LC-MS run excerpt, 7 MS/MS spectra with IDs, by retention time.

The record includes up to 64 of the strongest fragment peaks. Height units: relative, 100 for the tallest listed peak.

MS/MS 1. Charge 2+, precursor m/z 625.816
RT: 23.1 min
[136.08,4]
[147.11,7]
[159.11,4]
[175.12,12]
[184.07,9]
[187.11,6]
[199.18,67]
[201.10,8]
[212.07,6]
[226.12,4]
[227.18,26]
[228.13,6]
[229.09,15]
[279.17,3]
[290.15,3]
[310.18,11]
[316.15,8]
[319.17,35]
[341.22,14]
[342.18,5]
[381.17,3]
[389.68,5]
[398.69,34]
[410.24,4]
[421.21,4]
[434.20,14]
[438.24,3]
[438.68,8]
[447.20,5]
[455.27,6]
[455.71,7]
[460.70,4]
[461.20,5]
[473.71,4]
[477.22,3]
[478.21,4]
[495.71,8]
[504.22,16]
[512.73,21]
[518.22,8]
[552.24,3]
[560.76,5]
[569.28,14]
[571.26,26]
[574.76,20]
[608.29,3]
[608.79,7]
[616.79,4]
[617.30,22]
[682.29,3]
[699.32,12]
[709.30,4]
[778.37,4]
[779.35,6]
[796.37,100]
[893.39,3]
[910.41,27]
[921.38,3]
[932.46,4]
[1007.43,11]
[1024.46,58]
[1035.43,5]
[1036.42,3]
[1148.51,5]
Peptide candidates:
1. LINNPQHDGSR	secure, 99%
Formula: C51H83N19O18
Share of listed intensity explained: 78%
Protein's organism: Bombyx mori
Ion assignments:
[136.08,4] ?
[147.11,7] ?
[159.11,4] ?
[175.12,12] y1
[184.07,9] ?
[187.11,6] ?
[199.18,67] a2
[201.10,8] NN-CO internal
[212.07,6] ?
[226.12,4] PQ internal
[227.18,26] b2
[228.13,6] IN internal
[229.09,15] NN internal
[279.17,3] ?
[290.15,3] ?
[310.18,11] ?
[316.15,8] ?
[319.17,35] y3
[341.22,14] b3
[342.18,5] INN internal
[381.17,3] ?
[389.68,5] y7-H2O(2+)
[398.69,34] y7(2+)
[410.24,4] ?
[421.21,4] ?
[434.20,14] y4
[438.24,3] b4-NH3
[438.68,8] ?
[447.20,5] y8-NH3(2+)
[455.27,6] b4
[455.71,7] y8(2+)
[460.70,4] ?
[461.20,5] ?
[473.71,4] ?
[477.22,3] NPQH internal
[478.21,4] PQHD internal
[495.71,8] ?
[504.22,16] y9-NH3(2+)
[512.73,21] y9(2+)
[518.22,8] ?
[552.24,3] ?
[560.76,5] y10-NH3(2+)
[569.28,14] y10(2+)
[571.26,26] y5
[574.76,20] ?
[608.29,3] ?
[608.79,7] ?
[616.79,4] ?
[617.30,22] precursor-NH3(2+)
[682.29,3] y6-NH3
[699.32,12] y6
[709.30,4] ?
[778.37,4] ?
[779.35,6] y7-NH3
[796.37,100] y7
[893.39,3] y8-NH3
[910.41,27] y8
[921.38,3] ?
[932.46,4] b8
[1007.43,11] y9-NH3
[1024.46,58] y9
[1035.43,5] ?
[1036.42,3] ?
[1148.51,5] ?

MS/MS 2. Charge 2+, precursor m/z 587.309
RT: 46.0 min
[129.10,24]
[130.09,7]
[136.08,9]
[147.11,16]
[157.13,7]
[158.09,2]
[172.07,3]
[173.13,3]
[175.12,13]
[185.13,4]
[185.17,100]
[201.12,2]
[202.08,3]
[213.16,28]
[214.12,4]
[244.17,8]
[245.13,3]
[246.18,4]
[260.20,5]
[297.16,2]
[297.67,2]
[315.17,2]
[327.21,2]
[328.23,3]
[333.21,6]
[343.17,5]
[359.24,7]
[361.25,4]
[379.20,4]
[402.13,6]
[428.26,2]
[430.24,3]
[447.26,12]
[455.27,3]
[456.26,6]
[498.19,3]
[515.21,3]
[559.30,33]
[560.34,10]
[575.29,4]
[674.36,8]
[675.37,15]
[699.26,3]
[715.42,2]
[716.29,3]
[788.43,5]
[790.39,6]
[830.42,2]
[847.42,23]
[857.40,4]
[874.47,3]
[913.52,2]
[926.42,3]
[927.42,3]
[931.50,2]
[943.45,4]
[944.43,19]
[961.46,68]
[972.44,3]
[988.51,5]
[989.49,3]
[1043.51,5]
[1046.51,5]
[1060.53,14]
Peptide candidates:
1. IVNGDDLNSVK	secure, 99%
Formula: C49H84N14O19
Share of listed intensity explained: 66%
Protein's organism: Bombyx mori
Ion assignments:
[129.10,24] y1-H2O
[130.09,7] y1-NH3
[136.08,9] ?
[147.11,16] y1
[157.13,7] ?
[158.09,2] ?
[172.07,3] NG internal
[173.13,3] ?
[175.12,13] ?
[185.13,4] ?
[185.17,100] a2
[201.12,2] ?
[202.08,3] NS internal
[213.16,28] b2
[214.12,4] VN internal
[244.17,8] ?
[245.13,3] ?
[246.18,4] y2
[260.20,5] ?
[297.16,2] LNS-H2O internal
[297.67,2] ?
[315.17,2] LNS internal
[327.21,2] b3
[328.23,3] ?
[333.21,6] y3
[343.17,5] ?
[359.24,7] ?
[361.25,4] ?
[379.20,4] ?
[402.13,6] NGDD internal
[428.26,2] ?
[430.24,3] ?
[447.26,12] y4
[455.27,3] ?
[456.26,6] ?
[498.19,3] ?
[515.21,3] ?
[559.30,33] ?
[560.34,10] y5
[575.29,4] ?
[674.36,8] ?
[675.37,15] y6
[699.26,3] ?
[715.42,2] ?
[716.29,3] ?
[788.43,5] ?
[790.39,6] y7
[830.42,2] ?
[847.42,23] y8
[857.40,4] ?
[874.47,3] ?
[913.52,2] ?
[926.42,3] ?
[927.42,3] ?
[931.50,2] ?
[943.45,4] y9-H2O
[944.43,19] y9-NH3
[961.46,68] y9
[972.44,3] ?
[988.51,5] ?
[989.49,3] ?
[1043.51,5] y10-NH3
[1046.51,5] ?
[1060.53,14] y10

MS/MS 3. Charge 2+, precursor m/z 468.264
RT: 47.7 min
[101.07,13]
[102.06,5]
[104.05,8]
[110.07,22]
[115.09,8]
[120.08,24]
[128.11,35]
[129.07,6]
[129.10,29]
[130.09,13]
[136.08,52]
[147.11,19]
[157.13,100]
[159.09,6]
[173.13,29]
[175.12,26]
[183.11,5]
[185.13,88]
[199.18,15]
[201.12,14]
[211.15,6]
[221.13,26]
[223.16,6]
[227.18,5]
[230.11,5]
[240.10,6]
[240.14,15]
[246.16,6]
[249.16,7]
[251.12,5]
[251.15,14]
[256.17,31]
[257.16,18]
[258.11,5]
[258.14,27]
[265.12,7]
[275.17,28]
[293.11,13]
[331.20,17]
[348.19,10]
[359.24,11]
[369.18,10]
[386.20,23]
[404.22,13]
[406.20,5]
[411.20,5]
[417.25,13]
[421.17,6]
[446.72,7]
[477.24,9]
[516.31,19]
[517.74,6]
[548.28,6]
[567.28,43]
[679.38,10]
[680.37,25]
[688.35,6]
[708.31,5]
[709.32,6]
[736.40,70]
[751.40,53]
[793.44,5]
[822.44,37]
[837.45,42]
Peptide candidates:
1. LAALYEQK	secure, 99%
Formula: C43H70N10O13
Share of listed intensity explained: 57%
Protein's organism: Bombyx mori
Ion assignments:
[101.07,13] Q immonium
[102.06,5] E immonium
[104.05,8] ?
[110.07,22] ?
[115.09,8] ?
[120.08,24] ?
[128.11,35] ?
[129.07,6] ?
[129.10,29] y1-H2O
[130.09,13] y1-NH3
[136.08,52] Y immonium
[147.11,19] y1
[157.13,100] a2
[159.09,6] ?
[173.13,29] ?
[175.12,26] ?
[183.11,5] ?
[185.13,88] b2
[199.18,15] ?
[201.12,14] ?
[211.15,6] ?
[221.13,26] ?
[223.16,6] ?
[227.18,5] ?
[230.11,5] EQ-CO internal
[240.10,6] EQ-H2O internal
[240.14,15] ?
[246.16,6] ?
[249.16,7] ?
[251.12,5] ?
[251.15,14] ?
[256.17,31] b3
[257.16,18] y2-H2O
[258.11,5] EQ internal
[258.14,27] y2-NH3
[265.12,7] YE-CO internal
[275.17,28] y2
[293.11,13] YE internal
[331.20,17] ?
[348.19,10] ALY internal
[359.24,11] ?
[369.18,10] ?
[386.20,23] y3-H2O
[404.22,13] y3
[406.20,5] LYE internal
[411.20,5] ?
[417.25,13] ?
[421.17,6] YEQ internal
[446.72,7] ?
[477.24,9] ALYE internal
[516.31,19] ?
[517.74,6] ?
[548.28,6] ?
[567.28,43] y4
[679.38,10] ?
[680.37,25] y5
[688.35,6] ?
[708.31,5] ?
[709.32,6] ?
[736.40,70] ?
[751.40,53] y6
[793.44,5] ?
[822.44,37] y7
[837.45,42] ?
Likely also present: VTGYVIER (2+), giving y1 175.12, b2 201.12, y3 417.25, y4 516.31, y5 679.38, y6 736.40, y7 837.45

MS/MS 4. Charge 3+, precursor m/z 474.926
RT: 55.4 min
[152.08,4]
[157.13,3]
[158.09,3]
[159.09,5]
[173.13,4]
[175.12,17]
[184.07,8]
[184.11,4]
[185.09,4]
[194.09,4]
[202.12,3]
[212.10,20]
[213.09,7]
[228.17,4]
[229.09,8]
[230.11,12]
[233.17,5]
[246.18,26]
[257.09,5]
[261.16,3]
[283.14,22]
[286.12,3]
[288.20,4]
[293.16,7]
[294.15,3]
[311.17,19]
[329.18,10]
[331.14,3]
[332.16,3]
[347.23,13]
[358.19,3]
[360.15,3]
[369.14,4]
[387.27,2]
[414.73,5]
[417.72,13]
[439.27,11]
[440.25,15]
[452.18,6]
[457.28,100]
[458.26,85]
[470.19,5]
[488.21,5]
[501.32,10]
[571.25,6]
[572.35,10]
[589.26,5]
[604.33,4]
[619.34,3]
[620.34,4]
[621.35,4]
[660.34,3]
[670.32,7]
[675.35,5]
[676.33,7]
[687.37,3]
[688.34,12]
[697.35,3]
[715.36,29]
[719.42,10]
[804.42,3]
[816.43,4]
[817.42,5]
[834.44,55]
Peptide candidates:
1. LSALAYKGDELSR	probable, 90%
Formula: C62H103N17O21
Share of listed intensity explained: 5%
Protein's organism: Bombyx mori
Ion assignments:
[152.08,4] ?
[157.13,3] ?
[158.09,3] y1-NH3
[159.09,5] ?
[173.13,4] a2
[175.12,17] y1
[184.07,8] ?
[184.11,4] ?
[185.09,4] ?
[194.09,4] ?
[202.12,3] ?
[212.10,20] ?
[213.09,7] ?
[228.17,4] ?
[229.09,8] ?
[230.11,12] ?
[233.17,5] ?
[246.18,26] ?
[257.09,5] ?
[261.16,3] ?
[283.14,22] ?
[286.12,3] ?
[288.20,4] ?
[293.16,7] ?
[294.15,3] ?
[311.17,19] ?
[329.18,10] ?
[331.14,3] ?
[332.16,3] ?
[347.23,13] ?
[358.19,3] ?
[360.15,3] ?
[369.14,4] ?
[387.27,2] ?
[414.73,5] ?
[417.72,13] ?
[439.27,11] ?
[440.25,15] ?
[452.18,6] ?
[457.28,100] ?
[458.26,85] ?
[470.19,5] ?
[488.21,5] ?
[501.32,10] ?
[571.25,6] ?
[572.35,10] ?
[589.26,5] ?
[604.33,4] ?
[619.34,3] b6
[620.34,4] ?
[621.35,4] ?
[660.34,3] ?
[670.32,7] ?
[675.35,5] ?
[676.33,7] y6
[687.37,3] ?
[688.34,12] ?
[697.35,3] ?
[715.36,29] ?
[719.42,10] ?
[804.42,3] y7
[816.43,4] ?
[817.42,5] ?
[834.44,55] ?

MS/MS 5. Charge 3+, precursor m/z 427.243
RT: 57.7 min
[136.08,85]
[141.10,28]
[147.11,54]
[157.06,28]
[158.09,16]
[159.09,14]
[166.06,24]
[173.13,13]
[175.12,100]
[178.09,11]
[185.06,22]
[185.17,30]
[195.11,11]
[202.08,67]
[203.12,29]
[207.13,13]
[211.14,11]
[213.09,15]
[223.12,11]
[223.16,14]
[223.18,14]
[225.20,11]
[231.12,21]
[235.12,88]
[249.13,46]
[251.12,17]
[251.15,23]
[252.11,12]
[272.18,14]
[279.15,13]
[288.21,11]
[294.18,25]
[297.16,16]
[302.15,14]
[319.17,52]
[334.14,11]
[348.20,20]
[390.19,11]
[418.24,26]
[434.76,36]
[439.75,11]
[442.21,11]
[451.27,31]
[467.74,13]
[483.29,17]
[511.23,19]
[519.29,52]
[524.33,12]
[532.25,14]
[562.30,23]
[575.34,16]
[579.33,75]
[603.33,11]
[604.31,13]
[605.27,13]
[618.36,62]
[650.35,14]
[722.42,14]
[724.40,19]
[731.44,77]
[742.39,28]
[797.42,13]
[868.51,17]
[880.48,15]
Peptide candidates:
1. SNIPHLVTVSGR	secure, 99%
Formula: C55H94N18O17
Share of listed intensity explained: 38%
Protein's organism: Bombyx mori
Ion assignments:
[136.08,85] ?
[141.10,28] ?
[147.11,54] ?
[157.06,28] ?
[158.09,16] y1-NH3
[159.09,14] ?
[166.06,24] ?
[173.13,13] ?
[175.12,100] y1
[178.09,11] ?
[185.06,22] b2-NH3
[185.17,30] ?
[195.11,11] ?
[202.08,67] b2
[203.12,29] ?
[207.13,13] ?
[211.14,11] ?
[213.09,15] ?
[223.12,11] ?
[223.16,14] ?
[223.18,14] ?
[225.20,11] ?
[231.12,21] ?
[235.12,88] ?
[249.13,46] ?
[251.12,17] ?
[251.15,23] ?
[252.11,12] ?
[272.18,14] ?
[279.15,13] ?
[288.21,11] ?
[294.18,25] ?
[297.16,16] b3-H2O
[302.15,14] y3-NH3
[319.17,52] y3
[334.14,11] ?
[348.20,20] IPH internal
[390.19,11] ?
[418.24,26] y4
[434.76,36] y8(2+)
[439.75,11] ?
[442.21,11] ?
[451.27,31] HLVT internal
[467.74,13] ?
[483.29,17] y9(2+)
[511.23,19] ?
[519.29,52] y5
[524.33,12] ?
[532.25,14] b5-NH3
[562.30,23] ?
[575.34,16] ?
[579.33,75] ?
[603.33,11] ?
[604.31,13] ?
[605.27,13] ?
[618.36,62] y6
[650.35,14] ?
[722.42,14] ?
[724.40,19] ?
[731.44,77] y7
[742.39,28] ?
[797.42,13] ?
[868.51,17] y8
[880.48,15] ?

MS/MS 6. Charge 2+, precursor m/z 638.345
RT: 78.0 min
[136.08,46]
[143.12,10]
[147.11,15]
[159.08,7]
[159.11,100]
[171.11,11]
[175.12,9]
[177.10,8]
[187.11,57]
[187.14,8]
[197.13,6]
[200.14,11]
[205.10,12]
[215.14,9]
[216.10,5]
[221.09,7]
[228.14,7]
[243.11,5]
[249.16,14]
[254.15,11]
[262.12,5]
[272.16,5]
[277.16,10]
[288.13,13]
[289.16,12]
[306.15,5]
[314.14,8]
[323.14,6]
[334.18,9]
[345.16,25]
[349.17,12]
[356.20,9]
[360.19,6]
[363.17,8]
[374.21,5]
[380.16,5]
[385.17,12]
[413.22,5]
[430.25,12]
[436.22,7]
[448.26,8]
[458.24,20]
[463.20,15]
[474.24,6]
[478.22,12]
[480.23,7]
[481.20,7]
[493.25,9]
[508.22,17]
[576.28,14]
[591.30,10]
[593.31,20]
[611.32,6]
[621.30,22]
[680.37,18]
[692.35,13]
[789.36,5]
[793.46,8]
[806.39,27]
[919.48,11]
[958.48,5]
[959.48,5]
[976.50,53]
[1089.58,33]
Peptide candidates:
1. SVLGLNTLESDK	secure, 99%
Formula: C54H94N14O21
Share of listed intensity explained: 47%
Protein's organism: Bombyx mori
Ion assignments:
[136.08,46] ?
[143.12,10] LG-CO internal
[147.11,15] y1
[159.08,7] ?
[159.11,100] a2
[171.11,11] LG internal
[175.12,9] ?
[177.10,8] ?
[187.11,57] b2
[187.14,8] ?
[197.13,6] TL-H2O internal
[200.14,11] LN-CO internal
[205.10,12] ?
[215.14,9] TL internal
[216.10,5] NT internal
[221.09,7] ?
[228.14,7] LN internal
[243.11,5] ?
[249.16,14] ?
[254.15,11] ?
[262.12,5] ?
[272.16,5] ?
[277.16,10] ?
[288.13,13] ?
[289.16,12] ?
[306.15,5] ?
[314.14,8] ?
[323.14,6] ?
[334.18,9] ?
[345.16,25] ?
[349.17,12] y3
[356.20,9] ?
[360.19,6] ?
[363.17,8] ?
[374.21,5] ?
[380.16,5] ?
[385.17,12] ?
[413.22,5] ?
[430.25,12] ?
[436.22,7] ?
[448.26,8] ?
[458.24,20] ?
[463.20,15] ?
[474.24,6] ?
[478.22,12] y4
[480.23,7] ?
[481.20,7] ?
[493.25,9] ?
[508.22,17] ?
[576.28,14] ?
[591.30,10] y5
[593.31,20] ?
[611.32,6] ?
[621.30,22] ?
[680.37,18] ?
[692.35,13] y6
[789.36,5] y7-NH3
[793.46,8] ?
[806.39,27] y7
[919.48,11] y8
[958.48,5] y9-H2O
[959.48,5] y9-NH3
[976.50,53] y9
[1089.58,33] y10

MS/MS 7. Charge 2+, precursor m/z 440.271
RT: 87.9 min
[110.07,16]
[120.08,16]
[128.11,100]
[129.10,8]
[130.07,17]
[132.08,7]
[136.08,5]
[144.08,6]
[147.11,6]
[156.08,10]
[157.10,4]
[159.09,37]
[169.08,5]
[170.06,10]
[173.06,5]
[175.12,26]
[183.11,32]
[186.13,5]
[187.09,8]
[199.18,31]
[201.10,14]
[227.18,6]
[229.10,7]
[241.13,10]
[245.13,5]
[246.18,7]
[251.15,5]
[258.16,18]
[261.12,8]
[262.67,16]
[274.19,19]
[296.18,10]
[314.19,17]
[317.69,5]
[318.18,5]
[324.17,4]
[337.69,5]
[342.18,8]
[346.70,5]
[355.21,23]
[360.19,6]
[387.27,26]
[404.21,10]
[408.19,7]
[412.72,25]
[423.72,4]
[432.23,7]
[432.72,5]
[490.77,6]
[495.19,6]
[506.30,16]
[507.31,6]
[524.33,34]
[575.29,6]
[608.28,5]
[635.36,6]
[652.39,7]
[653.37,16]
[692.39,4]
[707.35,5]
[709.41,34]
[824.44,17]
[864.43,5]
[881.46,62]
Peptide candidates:
1. LIFPYVK	probable, 90%
Formula: C46H70N8O9
Share of listed intensity explained: 13%
Protein's organism: Bombyx mori
Ion assignments:
[110.07,16] ?
[120.08,16] F immonium
[128.11,100] ?
[129.10,8] y1-H2O
[130.07,17] ?
[132.08,7] ?
[136.08,5] Y immonium
[144.08,6] ?
[147.11,6] y1
[156.08,10] ?
[157.10,4] ?
[159.09,37] ?
[169.08,5] ?
[170.06,10] ?
[173.06,5] ?
[175.12,26] ?
[183.11,32] ?
[186.13,5] ?
[187.09,8] ?
[199.18,31] a2
[201.10,14] ?
[227.18,6] b2
[229.10,7] ?
[241.13,10] ?
[245.13,5] ?
[246.18,7] y2
[251.15,5] ?
[258.16,18] ?
[261.12,8] ?
[262.67,16] ?
[274.19,19] ?
[296.18,10] ?
[314.19,17] ?
[317.69,5] ?
[318.18,5] ?
[324.17,4] ?
[337.69,5] ?
[342.18,8] ?
[346.70,5] ?
[355.21,23] ?
[360.19,6] ?
[387.27,26] ?
[404.21,10] ?
[408.19,7] ?
[412.72,25] ?
[423.72,4] ?
[432.23,7] ?
[432.72,5] ?
[490.77,6] ?
[495.19,6] ?
[506.30,16] y4
[507.31,6] ?
[524.33,34] ?
[575.29,6] ?
[608.28,5] ?
[635.36,6] ?
[652.39,7] ?
[653.37,16] y5
[692.39,4] ?
[707.35,5] ?
[709.41,34] ?
[824.44,17] ?
[864.43,5] ?
[881.46,62] ?

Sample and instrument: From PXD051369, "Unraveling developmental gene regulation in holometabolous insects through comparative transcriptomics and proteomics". The material is from Bombyx mori. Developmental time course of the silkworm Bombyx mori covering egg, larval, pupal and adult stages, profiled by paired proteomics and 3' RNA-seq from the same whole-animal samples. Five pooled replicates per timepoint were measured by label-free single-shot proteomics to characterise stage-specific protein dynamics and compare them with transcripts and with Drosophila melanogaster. Sample conditions: material: whole animal; time: pupa, day 3 post-pupation; stage: pupa. For digestion, trypsin was used. Acquisition: HCD on Orbitrap Exploris 480.